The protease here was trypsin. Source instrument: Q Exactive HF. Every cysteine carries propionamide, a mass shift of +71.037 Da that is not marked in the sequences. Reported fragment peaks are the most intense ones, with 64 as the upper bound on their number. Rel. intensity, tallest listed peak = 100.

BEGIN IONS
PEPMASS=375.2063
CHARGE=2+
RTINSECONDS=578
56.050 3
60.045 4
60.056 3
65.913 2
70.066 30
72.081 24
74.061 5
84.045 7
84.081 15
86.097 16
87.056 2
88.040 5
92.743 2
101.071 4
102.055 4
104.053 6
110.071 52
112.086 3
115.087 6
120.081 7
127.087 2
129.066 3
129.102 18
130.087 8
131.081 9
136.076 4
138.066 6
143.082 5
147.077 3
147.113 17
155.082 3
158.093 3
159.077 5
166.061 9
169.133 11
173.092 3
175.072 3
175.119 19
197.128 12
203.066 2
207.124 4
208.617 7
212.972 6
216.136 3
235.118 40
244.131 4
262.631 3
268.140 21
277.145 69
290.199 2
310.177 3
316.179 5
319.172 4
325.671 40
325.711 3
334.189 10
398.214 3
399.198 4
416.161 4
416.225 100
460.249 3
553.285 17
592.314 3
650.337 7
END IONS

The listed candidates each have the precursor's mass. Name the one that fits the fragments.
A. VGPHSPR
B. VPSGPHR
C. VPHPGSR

Choice C, VPHPGSR.

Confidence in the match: 0.95
Marked peaks: 60.05 is immonium S, 70.07 is immonium P, 72.08 is immonium V, 110.07 is immonium H, 112.09 is immonium R-NH3, 127.09 is internal PG-CO, 155.08 is internal PG, 158.09 is y1-NH3, 169.13 is a2, 175.12 is y1, 197.13 is b2, 207.12 is internal PH-CO, 208.62 is y4 2+, 235.12 is internal PH, 268.14 is y5-H2O 2+, 277.15 is y5 2+, 316.18 is b3-H2O, 319.17 is y3, 325.67 is y6 2+, 334.19 is b3, 398.21 is y4-H2O, 399.20 is y4-NH3, 416.23 is y4, 553.29 is y5, 650.34 is y6